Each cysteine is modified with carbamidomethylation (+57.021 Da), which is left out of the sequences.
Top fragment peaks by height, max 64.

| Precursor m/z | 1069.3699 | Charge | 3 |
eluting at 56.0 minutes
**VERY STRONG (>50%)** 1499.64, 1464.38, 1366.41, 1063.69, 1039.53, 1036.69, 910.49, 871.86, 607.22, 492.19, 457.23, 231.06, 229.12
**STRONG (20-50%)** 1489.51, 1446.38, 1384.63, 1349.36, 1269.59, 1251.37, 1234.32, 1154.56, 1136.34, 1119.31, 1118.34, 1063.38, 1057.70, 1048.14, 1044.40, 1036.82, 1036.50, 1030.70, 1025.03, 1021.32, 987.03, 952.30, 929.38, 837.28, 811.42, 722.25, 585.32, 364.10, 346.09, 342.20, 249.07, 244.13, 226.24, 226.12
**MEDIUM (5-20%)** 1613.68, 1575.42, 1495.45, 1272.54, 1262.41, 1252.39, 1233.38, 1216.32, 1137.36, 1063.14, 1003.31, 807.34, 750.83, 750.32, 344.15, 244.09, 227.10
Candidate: IDLDKPEVEDDDDNEDDDS[+79.9663]DDDDKDDD (prob. 0.99)
Chemical formula: C120H177N30O71P
Calculated monoisotopic mass: 3205.0900 Da
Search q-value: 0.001
Cleavage: one end was not made by the enzyme
Fragment ions:
- 249.07: y2
- 364.10: y3
- 492.19: y4
- 607.22: y5
- 722.25: y6
- 837.28: y7
- 952.30: y8
- 1119.31: y9
- 1234.32: y10
- 1349.36: y11
- 1464.38: y12
- 1489.51: y25++
- 229.12: b2
- 342.20: b3
- 457.23: b4
- 585.32: b5
- 811.42: b7
- 910.49: b8
- 1039.53: b9
- 1154.56: b10
- 1269.59: b11
- 1384.63: b12
- 1499.64: b13
- 750.32: b13++
- 1613.68: b14
- 807.34: b14++
- 871.86: b15++
- 929.38: b16++
- 1044.40: b18++
- 231.06: y2-H2O
- 346.09: y3-H2O
- 1021.32: y9-H3PO4
- 1136.34: y10-H3PO4
- 1216.32: y10-H2O
- 1251.37: y11-H3PO4
- 1366.41: y12-H3PO4
- 1446.38: y12-H2O
- 1495.45: y13-H3PO4
- 1575.42: y13-H2O
- 1262.41: y22-H3PO4++
- 1063.38: precursor-H2O+++
- 1063.69: precursor-NH3+++
- 227.10: internal PE
- 244.09: internal NE
- 244.13: internal DK
- 344.15: internal DLD
- 750.83: b13++ isotope

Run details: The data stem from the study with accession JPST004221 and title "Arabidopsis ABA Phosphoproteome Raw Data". Source organism: Arabidopsis thaliana. The sample: strain: Col-0; genotype: wild type; material: root; treatment: abscisic acid (ABA); dose: 50 µM; time: 0 min; extract: phosphopeptide enrichment (HAMMOC). Enzyme used for proteolysis: trypsin. Instrument = Q Exactive; fragmentation = HCD.